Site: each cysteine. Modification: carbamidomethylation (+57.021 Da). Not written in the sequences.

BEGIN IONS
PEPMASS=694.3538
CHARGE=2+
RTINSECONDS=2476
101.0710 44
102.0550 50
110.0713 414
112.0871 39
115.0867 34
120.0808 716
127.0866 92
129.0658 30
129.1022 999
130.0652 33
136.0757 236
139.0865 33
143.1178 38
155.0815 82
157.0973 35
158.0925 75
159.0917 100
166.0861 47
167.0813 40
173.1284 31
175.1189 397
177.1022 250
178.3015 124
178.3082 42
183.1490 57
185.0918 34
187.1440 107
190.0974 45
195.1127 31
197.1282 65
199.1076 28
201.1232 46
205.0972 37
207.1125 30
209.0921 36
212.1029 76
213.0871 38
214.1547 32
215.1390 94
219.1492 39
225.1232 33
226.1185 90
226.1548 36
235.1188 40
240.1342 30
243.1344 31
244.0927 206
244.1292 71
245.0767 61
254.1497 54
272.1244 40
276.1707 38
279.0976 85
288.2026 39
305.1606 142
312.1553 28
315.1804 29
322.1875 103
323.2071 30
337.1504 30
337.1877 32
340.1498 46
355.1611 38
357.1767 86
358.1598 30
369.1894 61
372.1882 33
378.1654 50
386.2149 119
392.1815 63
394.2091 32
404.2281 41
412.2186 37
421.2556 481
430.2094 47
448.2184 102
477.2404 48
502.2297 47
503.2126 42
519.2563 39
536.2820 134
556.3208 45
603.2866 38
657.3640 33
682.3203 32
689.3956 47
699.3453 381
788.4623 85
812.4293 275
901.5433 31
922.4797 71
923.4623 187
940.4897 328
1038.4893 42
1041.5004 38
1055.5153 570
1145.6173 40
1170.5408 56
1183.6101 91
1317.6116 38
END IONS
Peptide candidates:
* GFKDQIYDVFR [almost certain]
Modified residues: none; Elemental formula: C65H94N16O18; Calculated mass: 1386.6932 Da; Precursor mass error: -0.1 ppm; Matched intensity: 55%; Backbone bonds with an ion: 9 of 10; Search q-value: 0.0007; Protein: Eukaryotic initiation factor 4A (O3P69_006592, A0AAW0U6S6); Location: 217-227; Organism: Scylla paramamosain; Neutral mass: 1386.693 Da
Fragment assignments: imm Q (101.07); imm R-NH3 (112.09); imm F (120.08); imm Y (136.08); y1-NH3+ (158.09); y1+ (175.12); a2+ (177.10); b2+ (205.10); internal-DQ (244.09); internal-KD (244.13); internal-FK (276.17); internal-YD (279.10); y2-NH3+ (305.16); b3-H2O+ (315.18); y2+ (322.19); internal-DQI (357.18); internal-KDQ (372.19); internal-YDV (378.17); internal-IYD (392.18); y3-NH3+ (404.23); y3+ (421.26); b4-H2O+ (430.21); b4+ (448.22); y4-NH3+ (519.26); y4+ (536.28); y5-NH3+ (682.32); y5+ (699.35); y6+ (812.43); y7-H2O+ (922.48); y7-NH3+ (923.46); y7+ (940.49); y8-NH3+ (1038.49); y8+ (1055.52); y9+ (1183.61)
Apparently also in the isolation window: EIDEIVLVGGSTR [z=2] - b2+ (243.13); b3+ (358.16); y5+ (477.24); y7+ (689.40); y8+ (788.46); y9+ (901.54); y11+ (1145.62)

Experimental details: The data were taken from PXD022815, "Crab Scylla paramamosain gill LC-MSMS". organism=Scylla paramamosain. Digestion protease: trypsin. MS instrument: Orbitrap Fusion Lumos | fragmentation: HCD.